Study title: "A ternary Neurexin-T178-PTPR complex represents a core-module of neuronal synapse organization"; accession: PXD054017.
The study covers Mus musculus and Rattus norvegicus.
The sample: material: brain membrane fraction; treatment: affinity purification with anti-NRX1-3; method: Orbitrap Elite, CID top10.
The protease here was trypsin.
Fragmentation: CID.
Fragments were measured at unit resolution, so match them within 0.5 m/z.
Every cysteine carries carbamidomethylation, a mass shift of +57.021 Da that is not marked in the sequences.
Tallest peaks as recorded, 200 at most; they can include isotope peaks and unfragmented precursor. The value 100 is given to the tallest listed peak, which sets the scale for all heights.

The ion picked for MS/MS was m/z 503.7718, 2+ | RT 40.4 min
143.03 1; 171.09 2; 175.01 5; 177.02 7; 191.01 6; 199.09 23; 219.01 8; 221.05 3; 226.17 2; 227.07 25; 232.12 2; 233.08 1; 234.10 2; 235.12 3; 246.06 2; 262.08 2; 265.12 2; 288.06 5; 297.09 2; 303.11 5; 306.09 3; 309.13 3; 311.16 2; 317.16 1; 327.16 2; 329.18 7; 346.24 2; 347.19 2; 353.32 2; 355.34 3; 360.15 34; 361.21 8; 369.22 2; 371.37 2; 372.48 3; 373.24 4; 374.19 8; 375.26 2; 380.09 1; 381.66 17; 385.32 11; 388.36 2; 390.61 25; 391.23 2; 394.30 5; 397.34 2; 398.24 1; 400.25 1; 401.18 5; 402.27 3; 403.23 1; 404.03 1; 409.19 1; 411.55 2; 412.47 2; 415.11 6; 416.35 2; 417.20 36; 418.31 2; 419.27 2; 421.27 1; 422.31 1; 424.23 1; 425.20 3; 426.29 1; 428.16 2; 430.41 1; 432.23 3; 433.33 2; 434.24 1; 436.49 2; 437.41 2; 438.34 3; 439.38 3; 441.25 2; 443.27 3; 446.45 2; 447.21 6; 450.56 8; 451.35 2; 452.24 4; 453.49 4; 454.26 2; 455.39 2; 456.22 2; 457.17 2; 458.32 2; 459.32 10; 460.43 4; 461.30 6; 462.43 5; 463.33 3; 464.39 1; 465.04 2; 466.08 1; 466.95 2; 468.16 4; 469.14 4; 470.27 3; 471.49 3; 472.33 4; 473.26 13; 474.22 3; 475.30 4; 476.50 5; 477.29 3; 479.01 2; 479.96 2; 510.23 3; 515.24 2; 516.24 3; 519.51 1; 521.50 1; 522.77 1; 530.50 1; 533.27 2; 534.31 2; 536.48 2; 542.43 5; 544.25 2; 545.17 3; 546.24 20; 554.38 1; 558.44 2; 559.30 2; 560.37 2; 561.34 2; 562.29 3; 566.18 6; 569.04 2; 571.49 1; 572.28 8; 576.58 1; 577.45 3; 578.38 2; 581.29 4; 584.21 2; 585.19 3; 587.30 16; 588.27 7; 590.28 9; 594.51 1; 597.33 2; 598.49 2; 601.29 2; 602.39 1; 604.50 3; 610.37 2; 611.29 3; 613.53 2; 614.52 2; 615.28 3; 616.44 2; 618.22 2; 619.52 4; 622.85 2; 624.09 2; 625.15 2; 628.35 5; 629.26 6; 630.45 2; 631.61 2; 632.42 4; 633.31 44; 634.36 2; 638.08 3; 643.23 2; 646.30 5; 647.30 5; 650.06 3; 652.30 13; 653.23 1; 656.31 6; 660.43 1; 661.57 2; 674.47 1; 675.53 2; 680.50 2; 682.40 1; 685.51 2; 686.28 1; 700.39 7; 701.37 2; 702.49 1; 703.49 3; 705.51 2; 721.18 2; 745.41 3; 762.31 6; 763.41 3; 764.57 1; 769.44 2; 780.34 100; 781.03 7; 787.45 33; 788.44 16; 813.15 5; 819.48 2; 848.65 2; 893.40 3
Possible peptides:
- LLFSEGGAGR - 99%
Mass error: +4.7 ppm; Share of listed intensity explained: 43%; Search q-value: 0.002; Residues whose order the peaks leave open: none
Peak annotations: 175.01 is y1, 199.09 is a2, 227.07 is b2, 232.12 is y2, 303.11 is y3, 360.15 is y4, 361.21 is y4 M+1, 374.19 is b3, 375.26 is b3 M+1, 381.66 is y8-H2O²⁺, 390.61 is y8²⁺, 417.20 is y5, 418.31 is y5 M+1, 443.27 is b4-H2O, 461.30 is b4, 546.24 is y6, 572.28 is b5-H2O, 590.28 is b5, 615.28 is y7-H2O, 629.26 is b6-H2O, 630.45 is b6-H2O M+1, 633.31 is y7, 634.36 is y7 M+1, 762.31 is y8-H2O, 763.41 is y8-H2O M+1, 780.34 is y8, 893.40 is y9